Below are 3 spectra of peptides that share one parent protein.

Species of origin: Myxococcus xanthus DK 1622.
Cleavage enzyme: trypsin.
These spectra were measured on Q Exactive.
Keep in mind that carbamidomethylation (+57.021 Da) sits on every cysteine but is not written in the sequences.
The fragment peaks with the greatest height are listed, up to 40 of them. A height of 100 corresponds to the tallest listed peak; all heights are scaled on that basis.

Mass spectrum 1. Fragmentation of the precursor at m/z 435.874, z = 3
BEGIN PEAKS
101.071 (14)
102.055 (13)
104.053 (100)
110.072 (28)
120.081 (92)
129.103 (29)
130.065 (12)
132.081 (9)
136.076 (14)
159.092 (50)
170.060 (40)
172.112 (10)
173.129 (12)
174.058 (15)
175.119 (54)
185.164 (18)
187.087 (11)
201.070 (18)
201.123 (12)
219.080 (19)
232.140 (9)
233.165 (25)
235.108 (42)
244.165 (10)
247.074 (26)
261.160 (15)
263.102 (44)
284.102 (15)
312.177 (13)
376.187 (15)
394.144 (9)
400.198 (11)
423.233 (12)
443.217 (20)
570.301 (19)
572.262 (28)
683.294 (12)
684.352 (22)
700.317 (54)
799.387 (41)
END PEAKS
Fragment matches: 104.05 is M immonium; 120.08 is F immonium; 175.12 is y1; 700.32 is y5; 263.10 is DF internal; 235.11 is DF-CO internal; 799.39 is y6; 572.26 is y4; 110.07 is H immonium; 247.07 is b2; 233.17 is FL-CO internal; 443.22 is y3; 219.08 is a2; 261.16 is FL internal; 376.19 is DFL internal; 101.07 is Q immonium; 312.18 is y2; 102.06 is E immonium; 683.29 is y5-NH3; 400.20 is y6(2+); 394.14 is b3
Hits: {"MDFLVQEMHR": "99%"}

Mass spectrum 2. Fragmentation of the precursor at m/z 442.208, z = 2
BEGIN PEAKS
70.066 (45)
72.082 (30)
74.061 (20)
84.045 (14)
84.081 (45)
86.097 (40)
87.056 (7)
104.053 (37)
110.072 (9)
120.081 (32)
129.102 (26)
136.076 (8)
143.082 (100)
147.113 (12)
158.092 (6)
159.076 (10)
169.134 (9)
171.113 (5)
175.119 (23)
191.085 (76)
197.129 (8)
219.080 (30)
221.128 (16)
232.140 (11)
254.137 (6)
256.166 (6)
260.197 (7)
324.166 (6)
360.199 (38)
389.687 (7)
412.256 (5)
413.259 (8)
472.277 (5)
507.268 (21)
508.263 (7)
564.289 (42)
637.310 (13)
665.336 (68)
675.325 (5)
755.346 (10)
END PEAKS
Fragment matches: 191.09 is a2; 665.34 is y7; 564.29 is y6; 360.20 is y4; 104.05 is M immonium; 120.08 is F immonium; 219.08 is b2; 175.12 is y1; 507.27 is y5; 74.06 is T immonium; 232.14 is y2; 159.08 is TG internal; 389.69 is y8-H2O(2+); 158.09 is y1-NH3; 324.17 is y7-H2O(2+); 254.14 is y5(2+)
Hits: {"SMTGFGAGR": "99%"}

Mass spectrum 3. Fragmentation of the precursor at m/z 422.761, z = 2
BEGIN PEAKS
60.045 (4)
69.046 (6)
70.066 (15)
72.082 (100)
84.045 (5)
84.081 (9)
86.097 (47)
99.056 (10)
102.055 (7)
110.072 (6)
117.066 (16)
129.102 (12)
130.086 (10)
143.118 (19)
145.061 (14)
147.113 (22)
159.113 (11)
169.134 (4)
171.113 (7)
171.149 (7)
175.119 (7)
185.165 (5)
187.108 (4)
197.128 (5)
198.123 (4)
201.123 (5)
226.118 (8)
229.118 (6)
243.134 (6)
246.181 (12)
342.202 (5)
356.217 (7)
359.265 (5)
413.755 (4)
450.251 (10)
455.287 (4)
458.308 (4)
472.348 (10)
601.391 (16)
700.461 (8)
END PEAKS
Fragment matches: 72.08 is V immonium; 86.10 is L/I immonium; 147.11 is y1; 601.39 is y5; 117.07 is a2; 145.06 is b2; 246.18 is y2; 129.10 is y1-H2O; 159.11 is SV-CO internal; 130.09 is y1-NH3; 472.35 is y4; 84.08 is K-NH3 immonium; 226.12 is b3-H2O; 700.46 is y6; 102.06 is E immonium; 356.22 is ELL internal; 229.12 is VE internal; 243.13 is EL internal; 201.12 is VE-CO internal; 342.20 is VEL internal; 84.05 is E-H2O immonium; 359.27 is y3; 413.76 is p-H2O(2+); 455.29 is VELL internal; 187.11 is SV internal; 60.05 is S immonium
Hits: {"GSVELLVK": "99%"}

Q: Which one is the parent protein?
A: YicC family protein (MXAN_4706, Q1D3A5).

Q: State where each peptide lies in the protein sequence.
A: SMTGFGAGR (4-12), GSVELLVK (60-67), MDFLVQEMHR (247-256).

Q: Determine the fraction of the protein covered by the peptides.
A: Coverage: 27 of 292 residues, 9%.